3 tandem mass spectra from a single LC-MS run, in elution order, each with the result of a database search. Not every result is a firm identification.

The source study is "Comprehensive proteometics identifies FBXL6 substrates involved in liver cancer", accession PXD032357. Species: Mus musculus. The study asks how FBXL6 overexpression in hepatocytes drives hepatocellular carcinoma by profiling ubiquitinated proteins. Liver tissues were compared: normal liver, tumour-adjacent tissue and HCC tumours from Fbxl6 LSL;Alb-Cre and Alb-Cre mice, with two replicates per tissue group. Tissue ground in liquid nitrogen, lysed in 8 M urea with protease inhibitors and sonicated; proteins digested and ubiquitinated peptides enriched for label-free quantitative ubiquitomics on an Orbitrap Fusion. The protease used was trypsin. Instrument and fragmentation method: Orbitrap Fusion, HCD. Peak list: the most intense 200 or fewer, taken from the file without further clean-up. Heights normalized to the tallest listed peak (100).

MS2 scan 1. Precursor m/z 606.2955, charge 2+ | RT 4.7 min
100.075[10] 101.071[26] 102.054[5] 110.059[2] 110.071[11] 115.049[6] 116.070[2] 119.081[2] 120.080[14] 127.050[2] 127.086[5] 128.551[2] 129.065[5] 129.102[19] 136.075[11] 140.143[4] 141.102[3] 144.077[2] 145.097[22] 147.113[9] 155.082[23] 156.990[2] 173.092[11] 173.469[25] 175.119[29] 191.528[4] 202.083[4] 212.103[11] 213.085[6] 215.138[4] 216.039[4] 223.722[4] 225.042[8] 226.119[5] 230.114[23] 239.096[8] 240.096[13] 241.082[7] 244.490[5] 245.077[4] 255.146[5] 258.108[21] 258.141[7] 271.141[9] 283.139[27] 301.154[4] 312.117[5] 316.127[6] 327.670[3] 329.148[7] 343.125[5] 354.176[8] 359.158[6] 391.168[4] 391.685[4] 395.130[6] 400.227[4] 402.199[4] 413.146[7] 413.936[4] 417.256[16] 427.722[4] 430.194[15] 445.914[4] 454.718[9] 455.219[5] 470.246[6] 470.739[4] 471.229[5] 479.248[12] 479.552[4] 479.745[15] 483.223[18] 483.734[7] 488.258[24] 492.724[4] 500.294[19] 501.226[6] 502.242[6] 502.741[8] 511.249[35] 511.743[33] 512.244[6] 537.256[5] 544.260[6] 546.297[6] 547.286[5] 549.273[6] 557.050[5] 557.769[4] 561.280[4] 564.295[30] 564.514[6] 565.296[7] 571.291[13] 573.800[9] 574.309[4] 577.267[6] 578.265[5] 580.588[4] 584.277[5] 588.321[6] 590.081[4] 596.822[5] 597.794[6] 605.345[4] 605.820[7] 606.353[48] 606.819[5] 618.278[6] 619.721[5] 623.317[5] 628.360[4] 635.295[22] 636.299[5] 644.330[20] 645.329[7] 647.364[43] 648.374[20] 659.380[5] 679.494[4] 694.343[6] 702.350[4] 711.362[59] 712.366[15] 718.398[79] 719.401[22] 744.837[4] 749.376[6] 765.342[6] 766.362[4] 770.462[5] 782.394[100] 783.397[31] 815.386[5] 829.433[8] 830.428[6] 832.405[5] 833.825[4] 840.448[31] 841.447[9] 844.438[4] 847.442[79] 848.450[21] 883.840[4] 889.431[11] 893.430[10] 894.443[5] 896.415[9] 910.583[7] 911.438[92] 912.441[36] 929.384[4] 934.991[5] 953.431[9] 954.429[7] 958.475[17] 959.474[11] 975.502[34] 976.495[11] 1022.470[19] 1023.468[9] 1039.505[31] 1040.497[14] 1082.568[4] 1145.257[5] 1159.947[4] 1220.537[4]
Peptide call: ATQEAFM(ox)K(gg)R (0.99)
Mods: oxidation on M7 and a diglycine remnant of ubiquitin on K8
Formula: C50H82N16O17S
Error: -0.0 ppm
Intensity explained: 53%
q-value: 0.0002
Fragment annotation:
ion	m/z
y1	175.119
y2	417.256
y3	564.295
y4	711.362
y5	782.394
y6	911.438
y7	1039.505
b2	173.092
b3	301.154
b4	430.194
b5	501.226
y2-NH3	400.227
y3-CH4SO	500.294
y4-CH4SO	647.364
y4-NH3	694.343
y5-CH4SO	718.398
y6-CH4SO	847.442
y6-H2O	893.430
y7-CH4SO	975.502
y7-NH3	1022.470
y7-H2O^2	511.249
y7-NH3^2	511.743
b2-H2O	155.082
b3-H2O	283.139
b5-H2O	483.223
a2	145.097
a4	402.199
precursor-NH3^2	597.794
int QEA	329.148
int TQE	359.158
imm. Q	101.071
imm. E	102.054
imm. F	120.080
y7-NH3^2 iso1	512.244
y3 iso1	565.296
y4 iso1	712.366
y5-CH4SO iso1	719.401
y5 iso1	783.397
y6-CH4SO iso1	848.450
y6 iso1	912.441
y7-NH3 iso1	1023.468

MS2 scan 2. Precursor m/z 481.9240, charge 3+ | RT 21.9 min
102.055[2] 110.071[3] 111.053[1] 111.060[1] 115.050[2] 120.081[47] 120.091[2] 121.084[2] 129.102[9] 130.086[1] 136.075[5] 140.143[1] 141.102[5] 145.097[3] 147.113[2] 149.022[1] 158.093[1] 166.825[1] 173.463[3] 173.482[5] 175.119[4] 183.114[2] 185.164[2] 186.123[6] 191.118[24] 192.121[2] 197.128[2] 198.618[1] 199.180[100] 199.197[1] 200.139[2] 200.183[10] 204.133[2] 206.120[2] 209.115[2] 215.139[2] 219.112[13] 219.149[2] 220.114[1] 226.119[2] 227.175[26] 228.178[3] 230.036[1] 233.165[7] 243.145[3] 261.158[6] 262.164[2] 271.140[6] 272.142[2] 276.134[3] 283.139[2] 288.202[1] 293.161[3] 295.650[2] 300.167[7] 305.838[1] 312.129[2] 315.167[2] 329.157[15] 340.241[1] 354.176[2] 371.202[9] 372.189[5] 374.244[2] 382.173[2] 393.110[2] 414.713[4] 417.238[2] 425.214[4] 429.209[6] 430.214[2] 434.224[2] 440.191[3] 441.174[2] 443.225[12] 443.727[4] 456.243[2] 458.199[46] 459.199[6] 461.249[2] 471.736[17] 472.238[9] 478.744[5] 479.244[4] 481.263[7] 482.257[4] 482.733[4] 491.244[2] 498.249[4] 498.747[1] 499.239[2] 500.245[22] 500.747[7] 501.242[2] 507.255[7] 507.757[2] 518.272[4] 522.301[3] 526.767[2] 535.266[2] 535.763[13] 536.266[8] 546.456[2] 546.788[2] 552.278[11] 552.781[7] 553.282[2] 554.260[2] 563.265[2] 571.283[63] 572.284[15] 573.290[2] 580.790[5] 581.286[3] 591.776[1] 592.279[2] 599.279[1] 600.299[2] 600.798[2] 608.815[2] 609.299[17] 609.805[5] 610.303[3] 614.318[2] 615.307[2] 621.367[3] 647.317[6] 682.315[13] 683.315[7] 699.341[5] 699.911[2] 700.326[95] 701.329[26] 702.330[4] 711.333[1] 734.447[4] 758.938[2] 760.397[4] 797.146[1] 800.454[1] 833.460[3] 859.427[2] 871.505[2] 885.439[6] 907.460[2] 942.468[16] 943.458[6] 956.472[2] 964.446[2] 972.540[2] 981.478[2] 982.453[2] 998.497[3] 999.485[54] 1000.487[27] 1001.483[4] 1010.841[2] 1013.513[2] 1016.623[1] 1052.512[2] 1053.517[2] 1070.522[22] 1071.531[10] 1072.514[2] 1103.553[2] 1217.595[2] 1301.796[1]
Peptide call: KGDKTPGSGGANLK(gg) (0.70)
Fragment annotation:
ion	m/z
y1	261.158
y2	374.244
y7	760.397
b2	186.123
b9^2	414.713
b10	885.439
b10^2	443.225
b11	956.472
b11^2	478.744
b12	1070.522
b12^2	535.763
y1-H2O	243.145
y5-NH3^2	300.167
y7-NH3^2	372.189
y10-NH3	998.497
b3-H2O	283.139
b4-H2O^2	206.120
b10-H2O^2	434.224
b12-H2O	1052.512
b12-H2O^2	526.767
y1 iso1	262.164
b10^2 iso1	443.727
b11^2 iso1	479.244
b12^2 iso1	536.266
b12-H2O iso1	1053.517
b12 iso1	1071.531

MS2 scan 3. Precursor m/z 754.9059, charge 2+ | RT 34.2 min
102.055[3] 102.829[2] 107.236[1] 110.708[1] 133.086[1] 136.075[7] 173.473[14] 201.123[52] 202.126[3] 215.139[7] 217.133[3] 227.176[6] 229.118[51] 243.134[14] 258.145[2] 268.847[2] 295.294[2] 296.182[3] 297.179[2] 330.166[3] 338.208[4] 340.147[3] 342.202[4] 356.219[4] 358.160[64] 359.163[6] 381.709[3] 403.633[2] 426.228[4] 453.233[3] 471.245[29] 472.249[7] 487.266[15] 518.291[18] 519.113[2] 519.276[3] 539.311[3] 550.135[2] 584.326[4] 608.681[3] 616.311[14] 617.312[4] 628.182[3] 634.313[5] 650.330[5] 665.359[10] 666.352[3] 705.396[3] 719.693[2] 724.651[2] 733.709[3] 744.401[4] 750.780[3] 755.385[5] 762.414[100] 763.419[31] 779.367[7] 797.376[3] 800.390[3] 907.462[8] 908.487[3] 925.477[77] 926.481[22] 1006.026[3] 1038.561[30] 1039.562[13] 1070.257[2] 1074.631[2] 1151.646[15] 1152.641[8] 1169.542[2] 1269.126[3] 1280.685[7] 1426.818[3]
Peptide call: DLELLYPFK(gg)EK (0.98)
Mods: a diglycine remnant of ubiquitin on K9
Formula: C71H109N15O21
Error: +3.3 ppm
Intensity explained: 85%
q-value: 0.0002
Fragment annotation:
ion	m/z
y3	518.291
y4	665.359
y5	762.414
y5^2	381.709
y6	925.477
y7	1038.561
y8	1151.646
y9	1280.685
b2	229.118
b3	358.160
b4	471.245
b5	584.326
y2-H2O	258.145
y5-H2O	744.401
y6-H2O	907.462
b3-H2O	340.147
b4-H2O	453.233
a2	201.123
a3	330.166
int LE-CO	215.139
int LL	227.176
int LE	243.134
int LEL-H2O	338.208
int LEL	356.219
int PFK(gg)	487.266
int PFK(gg)E	616.311
int YPFK(gg)	650.330
imm. E	102.055
imm. Y	136.075
a2 iso1	202.126
b3 iso1	359.163
b4 iso1	472.249
int PFK(gg)E iso1	617.312
y5 iso1	763.419
y6 iso1	926.481
y7 iso1	1039.562
y8 iso1	1152.641